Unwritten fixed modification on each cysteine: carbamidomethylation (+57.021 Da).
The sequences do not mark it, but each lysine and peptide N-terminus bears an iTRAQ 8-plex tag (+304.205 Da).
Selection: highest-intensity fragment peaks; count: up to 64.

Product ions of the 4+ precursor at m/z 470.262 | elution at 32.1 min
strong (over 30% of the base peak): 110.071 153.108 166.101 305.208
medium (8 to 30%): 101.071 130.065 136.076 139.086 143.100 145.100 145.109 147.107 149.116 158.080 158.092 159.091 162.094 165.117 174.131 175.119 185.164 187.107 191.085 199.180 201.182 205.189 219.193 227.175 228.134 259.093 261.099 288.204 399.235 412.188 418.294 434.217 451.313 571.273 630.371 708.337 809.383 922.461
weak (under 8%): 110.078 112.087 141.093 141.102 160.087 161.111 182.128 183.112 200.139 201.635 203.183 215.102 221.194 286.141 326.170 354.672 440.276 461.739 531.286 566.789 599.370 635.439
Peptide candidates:
1. PIDVQVITHHMQR (98%)
Modified residues: only the fixed ones
Matched intensity: 25%
Bonds covered: 7 of 12
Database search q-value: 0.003
Neutral mass: 1877.019 Da
Order not shown by the fragments: P1-D3, V4-V6, M11-Q12
Peak identities:
- y1, 175.119
- y3, 434.217
- y4, 571.273
- y4++, 286.141
- y5, 708.337
- y5++, 354.672
- y6, 809.383
- y7, 922.461
- y7++, 461.739
- b3, 630.371
- y1-NH3, 158.092
- y9-NH3++, 566.789
- immonium Q, 101.071
- immonium H, 110.071
- immonium R-NH3, 112.087

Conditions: The peptides result from digestion with trypsin. Source instrument: Q Exactive.